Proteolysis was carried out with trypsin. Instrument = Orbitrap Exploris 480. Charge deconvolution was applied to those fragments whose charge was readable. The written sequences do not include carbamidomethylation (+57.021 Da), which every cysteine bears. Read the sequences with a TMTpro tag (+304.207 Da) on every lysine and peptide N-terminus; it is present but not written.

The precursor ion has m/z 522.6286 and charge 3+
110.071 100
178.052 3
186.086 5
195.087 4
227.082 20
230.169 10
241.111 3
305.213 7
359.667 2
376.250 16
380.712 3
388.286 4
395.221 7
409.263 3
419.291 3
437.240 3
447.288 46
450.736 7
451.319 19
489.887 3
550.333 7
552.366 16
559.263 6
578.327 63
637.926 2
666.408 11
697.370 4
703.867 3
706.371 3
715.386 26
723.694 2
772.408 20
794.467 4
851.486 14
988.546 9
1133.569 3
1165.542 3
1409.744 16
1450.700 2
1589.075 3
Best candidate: AAMHGQNTK
Assignment confidence: 99%
PTMs: only the fixed ones; Monoisotopic mass: 1564.8641 Da; Matched intensity: 79%; Bond coverage: 8 of 8; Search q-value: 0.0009
Annotated peaks: 110.07 -> immonium H, 186.09 -> int. GQ, 195.09 -> int. HG, 305.21 -> whole tag, 376.25 -> b1+, 419.29 -> a2+, 447.29 -> b2+, 450.74 -> b6++, 451.32 -> y1+, 550.33 -> a3+, 552.37 -> y2+, 578.33 -> b3+, 666.41 -> y3+, 697.37 -> b4-H2O+, 715.39 -> b4+, 772.41 -> b5+, 794.47 -> y4+, 851.49 -> y5+, 988.55 -> y6+